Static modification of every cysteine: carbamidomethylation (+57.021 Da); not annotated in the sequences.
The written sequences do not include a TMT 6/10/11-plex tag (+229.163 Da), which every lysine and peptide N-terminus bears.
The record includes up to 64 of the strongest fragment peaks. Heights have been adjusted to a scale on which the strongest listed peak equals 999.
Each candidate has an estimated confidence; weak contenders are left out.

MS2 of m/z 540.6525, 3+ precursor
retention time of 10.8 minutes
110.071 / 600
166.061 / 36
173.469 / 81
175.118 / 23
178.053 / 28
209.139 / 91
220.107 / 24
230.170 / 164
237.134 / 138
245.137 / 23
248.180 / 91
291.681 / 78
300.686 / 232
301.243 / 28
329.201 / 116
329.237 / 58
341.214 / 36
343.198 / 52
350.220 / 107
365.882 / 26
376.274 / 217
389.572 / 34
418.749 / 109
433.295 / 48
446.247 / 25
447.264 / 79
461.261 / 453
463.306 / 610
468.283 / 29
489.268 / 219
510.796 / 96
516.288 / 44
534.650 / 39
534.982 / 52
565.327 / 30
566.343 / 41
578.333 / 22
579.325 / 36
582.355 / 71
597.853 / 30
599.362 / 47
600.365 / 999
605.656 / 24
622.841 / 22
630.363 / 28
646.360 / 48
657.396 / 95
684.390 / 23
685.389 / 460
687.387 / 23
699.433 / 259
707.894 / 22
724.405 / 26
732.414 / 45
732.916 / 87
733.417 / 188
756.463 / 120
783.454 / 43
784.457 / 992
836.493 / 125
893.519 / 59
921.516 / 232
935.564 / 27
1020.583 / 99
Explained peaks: 376.274: y1 +K, 463.306: y2 +S, 600.365: y3 +H, 300.686: y3(2+), 699.433: y4 +V, 350.220: y4(2+), 836.493: y5 +H, 418.749: y5(2+), 935.564: y6 +V, 468.283: y6(2+), 566.343: y8(2+) +PV, 646.360: y9(2+) +C, 329.237: b1 +V, 489.268: b2 +C, 685.389: b4 +PV, 784.457: b5 +V, 921.516: b6 +H, 461.261: b6(2+), 1020.583: b7 +V, 510.796: b7(2+), 579.325: b8(2+) +H, 622.841: b9(2+) +S, 582.355: y3-H2O, 291.681: y3-H2O(2+), 341.214: y4-H2O(2+), 301.243: a1, 657.396: a4, 756.463: a5, 893.519: a6, 534.650: p-H2O(3+), 534.982: p-NH3(3+), 209.139: internal VH-CO, 237.134: internal VH, 110.071: H immonium, 230.170: cleaved tag
Candidate: VCPVVHVHSK
Est. probability: 0.99
Elemental formula: C67[13C]8H124N18[15N]2O17S
Mass error: -1.6 ppm
Backbone bonds with an ion: 8 of 9
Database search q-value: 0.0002
Taxon: Chaetomium thermophilum

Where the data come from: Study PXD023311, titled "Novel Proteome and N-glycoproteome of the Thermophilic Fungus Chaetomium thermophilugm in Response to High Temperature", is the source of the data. Taxon: Thermochaetoides thermophila. Recorded for this sample: strain: CGMCC 3.17990; material: mycelium; medium: CCM medium; time: 3 days growth; temperature: 30, 50 and 55 °C mixed in one TMT set; fraction: 3. Enzymatic digestion was performed using trypsin. Instrument and fragmentation method: Q Exactive Plus, HCD.